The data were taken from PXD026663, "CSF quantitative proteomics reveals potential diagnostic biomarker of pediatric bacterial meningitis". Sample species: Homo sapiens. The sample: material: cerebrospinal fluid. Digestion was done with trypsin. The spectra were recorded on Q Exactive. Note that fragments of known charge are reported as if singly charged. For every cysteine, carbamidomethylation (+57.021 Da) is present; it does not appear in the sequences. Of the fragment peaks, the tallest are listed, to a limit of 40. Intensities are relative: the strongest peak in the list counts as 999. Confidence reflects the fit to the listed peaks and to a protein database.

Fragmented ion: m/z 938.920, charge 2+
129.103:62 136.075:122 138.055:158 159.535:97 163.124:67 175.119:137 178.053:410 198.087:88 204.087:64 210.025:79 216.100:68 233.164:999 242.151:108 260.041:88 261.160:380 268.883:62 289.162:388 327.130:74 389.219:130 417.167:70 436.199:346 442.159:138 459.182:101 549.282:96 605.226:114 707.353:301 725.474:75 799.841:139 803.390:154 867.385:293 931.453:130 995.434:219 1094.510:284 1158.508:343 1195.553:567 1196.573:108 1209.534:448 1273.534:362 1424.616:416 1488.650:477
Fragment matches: y1 at 175.119 | y3 at 289.162 | y4 at 436.199 | y5 at 549.282 | y7 at 707.353 | y8 at 867.385 | y9 at 995.434 | y10 at 1158.508 | y11 at 1273.534 | b2 at 261.160 | b3 at 389.219 | y8-CH4SO at 803.390 | y10-CH4SO at 1094.510 | y11-CH4SO at 1209.534 | y14-H2O++ at 799.841 | b12-NH3 at 1424.616 | a2 at 233.164 | internal QS-H2O at 198.087 | internal QS at 216.100 | internal IQ at 242.151 | internal QSQD at 459.182 | imm(Y) at 136.075
Proposed peptide: FIQSQDYQCSALM[Oxidation]GGR
Estimated confidence: secure, 99%
PTMs: oxidation on M13 | Calculated mass: 1875.8244 Da | Intensity explained: 68% | Bond coverage: 11 of 15 | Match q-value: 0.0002 | From protein: Macrophage colony-stimulating factor 1 receptor (CSF1R, P07333) | Taxon: Homo sapiens | Residues the ladder does not order: F1-I2, S4-Q5, S10-A11